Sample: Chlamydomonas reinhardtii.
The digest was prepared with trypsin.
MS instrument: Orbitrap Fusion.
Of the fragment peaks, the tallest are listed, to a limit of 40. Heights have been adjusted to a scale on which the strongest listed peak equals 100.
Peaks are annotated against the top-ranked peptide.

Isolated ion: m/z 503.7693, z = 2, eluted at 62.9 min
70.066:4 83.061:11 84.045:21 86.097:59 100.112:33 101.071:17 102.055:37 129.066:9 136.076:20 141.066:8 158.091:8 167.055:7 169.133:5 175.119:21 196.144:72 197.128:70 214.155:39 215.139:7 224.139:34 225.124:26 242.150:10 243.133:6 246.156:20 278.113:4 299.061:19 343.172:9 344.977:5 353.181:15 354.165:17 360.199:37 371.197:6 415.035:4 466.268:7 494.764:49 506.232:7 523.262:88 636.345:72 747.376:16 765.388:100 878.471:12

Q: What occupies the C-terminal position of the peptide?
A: Arginine, written R.

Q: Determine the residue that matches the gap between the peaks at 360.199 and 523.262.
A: Between the peaks lies a gap of 163.063, matching tyrosine (Y), for which the residue mass is 163.063.

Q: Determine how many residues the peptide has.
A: Residues: 8.

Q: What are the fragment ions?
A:
| m/z | ion |
|---|---|
| 84.045 | imm. E-H2O |
| 86.097 | imm. L/I |
| 101.071 | a1 |
| 102.055 | imm. E |
| 136.076 | imm. Y |
| 158.091 | y1-NH3 |
| 175.119 | y1 |
| 214.155 | a2 |
| 215.139 | internal LE-CO |
| 224.139 | b2-H2O |
| 225.124 | b2-NH3 |
| 242.150 | b2 |
| 243.133 | internal LE |
| 246.156 | y2 |
| 278.113 | internal YN |
| 343.172 | y3-NH3 |
| 353.181 | b3-H2O |
| 354.165 | b3-NH3 |
| 360.199 | y3 |
| 466.268 | b4-H2O |
| 494.764 | precursor-H2O++ |
| 506.232 | y4-NH3 |
| 523.262 | y4 |
| 636.345 | y5 |
| 747.376 | y6-H2O |
| 765.388 | y6 |
| 878.471 | y7 |

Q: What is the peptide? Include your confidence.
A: QLELYNAR [confident, 99%]

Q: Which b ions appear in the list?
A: b2.